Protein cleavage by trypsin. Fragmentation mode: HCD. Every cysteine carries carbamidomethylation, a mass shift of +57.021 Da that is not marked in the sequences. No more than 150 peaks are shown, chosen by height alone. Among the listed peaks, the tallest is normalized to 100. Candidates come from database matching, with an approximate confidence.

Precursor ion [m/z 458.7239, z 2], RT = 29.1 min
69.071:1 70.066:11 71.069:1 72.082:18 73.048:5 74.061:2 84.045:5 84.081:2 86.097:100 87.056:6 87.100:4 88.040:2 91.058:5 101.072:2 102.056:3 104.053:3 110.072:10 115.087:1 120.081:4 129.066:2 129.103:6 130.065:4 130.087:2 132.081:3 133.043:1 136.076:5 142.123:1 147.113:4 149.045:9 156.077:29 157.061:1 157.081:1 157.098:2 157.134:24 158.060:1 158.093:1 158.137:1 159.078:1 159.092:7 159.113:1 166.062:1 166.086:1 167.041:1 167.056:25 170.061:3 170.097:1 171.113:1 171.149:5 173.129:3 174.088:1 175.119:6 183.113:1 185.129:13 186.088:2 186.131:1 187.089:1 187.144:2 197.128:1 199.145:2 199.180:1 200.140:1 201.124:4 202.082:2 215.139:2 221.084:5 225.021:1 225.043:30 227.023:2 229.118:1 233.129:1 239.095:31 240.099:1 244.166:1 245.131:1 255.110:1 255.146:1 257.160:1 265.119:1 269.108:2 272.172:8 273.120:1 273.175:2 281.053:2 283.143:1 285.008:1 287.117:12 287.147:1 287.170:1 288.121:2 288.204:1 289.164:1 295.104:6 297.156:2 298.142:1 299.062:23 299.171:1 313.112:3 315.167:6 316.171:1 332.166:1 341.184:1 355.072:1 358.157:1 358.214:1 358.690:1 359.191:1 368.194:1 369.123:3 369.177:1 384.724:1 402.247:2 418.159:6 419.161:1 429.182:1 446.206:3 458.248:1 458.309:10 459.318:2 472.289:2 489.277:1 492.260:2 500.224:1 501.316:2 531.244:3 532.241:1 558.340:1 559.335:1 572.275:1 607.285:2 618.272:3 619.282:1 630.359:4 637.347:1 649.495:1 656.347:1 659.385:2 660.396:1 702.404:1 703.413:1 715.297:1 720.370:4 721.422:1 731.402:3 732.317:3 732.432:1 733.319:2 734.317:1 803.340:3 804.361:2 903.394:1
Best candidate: LANSLMMH
Probability correct: 99%
Also possible: none close
Mods: none; Chemical formula: C38H65N11O11S2; Monoisotopic mass: 915.4306 Da; Mass error: +2.8 ppm; Cleavages seen: 6 of 7; Neutral mass: 915.433 Da; Residues the ladder does not order: L1-A2
Labelled peaks:
mz,ion
86.097,immonium L/I
87.056,immonium N
87.100,immonium L/I 13C
104.053,immonium M
110.072,immonium H
156.077,y1
157.081,y1 13C
157.134,a2
158.137,a2 13C
185.129,b2
186.131,b2 13C
255.110,int(ANS-H2O)
269.108,y2-H2O
273.120,int(ANS)
287.117,y2
288.121,y2 13C
297.156,int(NSL-H2O)
299.171,b3
315.167,int(NSL)
316.171,int(NSL) 13C
332.166,int(SLM)
368.194,b4-H2O
369.177,b4-NH3
418.159,y3
419.161,y3 13C
446.206,int(NSLM)
531.244,y4
618.272,y5
715.297,y6-NH3
732.317,y6
733.319,y6 13C
734.317,y6 13C2